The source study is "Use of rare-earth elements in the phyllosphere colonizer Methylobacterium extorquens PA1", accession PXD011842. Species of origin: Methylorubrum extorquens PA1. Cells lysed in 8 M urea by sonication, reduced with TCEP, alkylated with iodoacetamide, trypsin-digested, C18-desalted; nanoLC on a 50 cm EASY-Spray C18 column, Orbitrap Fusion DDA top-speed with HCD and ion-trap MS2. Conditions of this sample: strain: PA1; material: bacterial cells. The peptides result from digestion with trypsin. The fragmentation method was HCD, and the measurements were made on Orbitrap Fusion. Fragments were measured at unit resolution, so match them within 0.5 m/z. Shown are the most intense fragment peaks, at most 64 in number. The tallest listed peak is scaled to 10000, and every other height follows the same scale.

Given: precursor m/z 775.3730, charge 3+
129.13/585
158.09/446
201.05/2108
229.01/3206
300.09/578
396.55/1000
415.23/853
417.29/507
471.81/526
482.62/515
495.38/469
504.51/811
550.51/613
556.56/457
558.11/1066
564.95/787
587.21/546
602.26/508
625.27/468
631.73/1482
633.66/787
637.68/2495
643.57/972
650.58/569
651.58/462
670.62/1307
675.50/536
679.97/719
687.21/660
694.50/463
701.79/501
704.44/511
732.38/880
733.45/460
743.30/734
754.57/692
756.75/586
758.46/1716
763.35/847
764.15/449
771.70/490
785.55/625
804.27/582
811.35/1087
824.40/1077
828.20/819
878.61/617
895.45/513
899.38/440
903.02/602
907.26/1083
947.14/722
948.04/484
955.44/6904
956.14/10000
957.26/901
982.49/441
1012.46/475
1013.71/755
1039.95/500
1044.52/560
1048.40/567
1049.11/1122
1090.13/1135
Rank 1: VEADPGTEWRPFGAPAPEGQGR
Estimated confidence: very high, 99%
Formula: C102H150N30O33; Theoretical neutral mass: 2323.0982 Da; Backbone bonds with an ion: 11 of 21; Protein: Uncharacterized protein (KEC54_14300, A0AAX3W9R1); Residues: 247-268; Taxon: Methylorubrum extorquens; Observed mass: 2323.097 Da; Stretches of unproven order: V1-E2, R10-A14, P15-A16, P17-E18, G19-R22
Ions assigned: y4+ at 417.29, y6+ at 643.57, y8+ at 811.35, y13++ at 670.62, y14++ at 763.35, y15++ at 828.20, y16++ at 878.61, y17++ at 907.26, y18++ at 955.44, y18+++ at 637.68, b2+ at 229.01, b3+ at 300.09, b4+ at 415.23, y1-NH3+ at 158.09, y6-H2O+ at 625.27, a2+ at 201.05